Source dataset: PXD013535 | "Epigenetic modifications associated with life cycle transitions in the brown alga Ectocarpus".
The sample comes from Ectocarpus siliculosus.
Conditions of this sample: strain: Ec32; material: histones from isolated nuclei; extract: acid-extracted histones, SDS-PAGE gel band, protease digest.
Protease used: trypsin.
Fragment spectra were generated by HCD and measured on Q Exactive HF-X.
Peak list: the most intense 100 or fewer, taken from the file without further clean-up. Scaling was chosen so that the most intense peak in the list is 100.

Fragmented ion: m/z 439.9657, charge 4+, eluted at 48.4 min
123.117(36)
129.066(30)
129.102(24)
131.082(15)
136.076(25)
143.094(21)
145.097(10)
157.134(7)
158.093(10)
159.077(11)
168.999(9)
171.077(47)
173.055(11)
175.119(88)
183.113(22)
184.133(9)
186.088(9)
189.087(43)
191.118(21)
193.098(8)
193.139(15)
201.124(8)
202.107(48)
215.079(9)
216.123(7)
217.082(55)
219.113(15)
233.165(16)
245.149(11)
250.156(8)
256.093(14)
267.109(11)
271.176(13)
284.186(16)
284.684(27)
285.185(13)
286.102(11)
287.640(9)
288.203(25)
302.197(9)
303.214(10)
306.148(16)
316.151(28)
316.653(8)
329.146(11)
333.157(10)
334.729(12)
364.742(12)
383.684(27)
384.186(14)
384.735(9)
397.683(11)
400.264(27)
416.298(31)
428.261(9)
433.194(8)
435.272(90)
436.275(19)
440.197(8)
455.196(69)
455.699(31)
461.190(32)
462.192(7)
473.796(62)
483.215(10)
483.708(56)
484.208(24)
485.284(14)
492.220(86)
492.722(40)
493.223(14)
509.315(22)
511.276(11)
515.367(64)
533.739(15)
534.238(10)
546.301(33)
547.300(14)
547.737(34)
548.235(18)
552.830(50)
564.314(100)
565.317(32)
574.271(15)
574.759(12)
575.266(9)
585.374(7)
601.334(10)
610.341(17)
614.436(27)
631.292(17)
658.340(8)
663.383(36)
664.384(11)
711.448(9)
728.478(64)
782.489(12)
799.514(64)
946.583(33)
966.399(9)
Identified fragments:
mz,ion
175.12,y(1)
288.20,y(2)
435.27,y(3)
564.31,y(4)
663.38,y(5)
267.11,b(2)
461.19,b(4)
574.27,b(5)
287.64,b(5)(2+)
631.29,b(6)
316.15,b(6)(2+)
397.68,b(7)(2+)
455.20,b(8)(2+)
966.40,b(9)
483.71,b(9)(2+)
547.74,b(10)(2+)
158.09,y(1)-NH3
271.18,y(2)-NH3
546.30,y(4)-H2O
433.19,a(4)
136.08,Imm-Y
316.65,b(6)(2+) 13C
436.28,y(3) 13C
455.70,b(8)(2+) 13C
462.19,b(4) 13C
484.21,b(9)(2+) 13C
547.30,y(4)-H2O 13C
548.24,b(10)(2+) 13C
565.32,y(4) 13C
664.38,y(5) 13C
Peptide: HEGHLGYDGQVEFLR (prob. 0.99)
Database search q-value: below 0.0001
From protein: Thioredoxin-like protein (Esi_0298_0021, D7FVS1)
Order not fixed by the main ion series: H1-E2, G3-H4
Looks chimeric with: TDSAFANVVLKR (3+, m/z 440.91): b(2) 217.08, y(2) 303.21, y(3) 416.30, y(4) 515.37, y(5) 614.44, y(6) 728.48, y(7) 799.51, y(8) 946.58